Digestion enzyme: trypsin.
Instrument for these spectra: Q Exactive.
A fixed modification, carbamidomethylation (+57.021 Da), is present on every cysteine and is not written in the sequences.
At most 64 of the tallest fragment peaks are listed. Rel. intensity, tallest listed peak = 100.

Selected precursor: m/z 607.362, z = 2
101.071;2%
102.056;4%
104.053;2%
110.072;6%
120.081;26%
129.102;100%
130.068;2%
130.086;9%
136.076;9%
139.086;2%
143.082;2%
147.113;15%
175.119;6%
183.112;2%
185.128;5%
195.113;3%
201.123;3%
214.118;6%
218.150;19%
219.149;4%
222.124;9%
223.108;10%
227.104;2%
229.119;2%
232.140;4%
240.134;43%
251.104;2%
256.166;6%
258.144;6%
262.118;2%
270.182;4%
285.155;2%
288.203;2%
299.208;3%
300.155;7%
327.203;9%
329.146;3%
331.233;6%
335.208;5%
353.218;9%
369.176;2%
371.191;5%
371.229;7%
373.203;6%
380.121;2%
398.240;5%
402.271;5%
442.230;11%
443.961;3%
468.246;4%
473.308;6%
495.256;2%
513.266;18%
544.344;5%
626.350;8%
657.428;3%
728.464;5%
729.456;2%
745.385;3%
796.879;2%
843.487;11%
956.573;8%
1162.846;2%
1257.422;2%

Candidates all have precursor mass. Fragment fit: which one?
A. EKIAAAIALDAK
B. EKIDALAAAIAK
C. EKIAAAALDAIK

(B)
Looking at matched b and y ions, we get 6 for A, 12 for B and 6 for C.

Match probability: 99%
Annotated peaks:
y(1) 147.113
y(2) 218.150
y(3) 331.233
y(4) 402.271
y(5) 473.308
y(6) 544.344
y(7) 657.428
y(8) 728.464
y(9) 843.487
y(10) 956.573
b(2) 258.144
b(3) 371.229
y(1)-H2O 129.102
y(1)-NH3 130.086
y(2)-NH3 201.123
b(2)-H2O 240.134
b(3)-H2O 353.218
b(4)-H2O 468.246
a(1) 102.056
int(AAA) 214.118
int(ALA) 256.166
int(IDA) 300.155
int(ALAA) 327.203
int(DALA) 371.191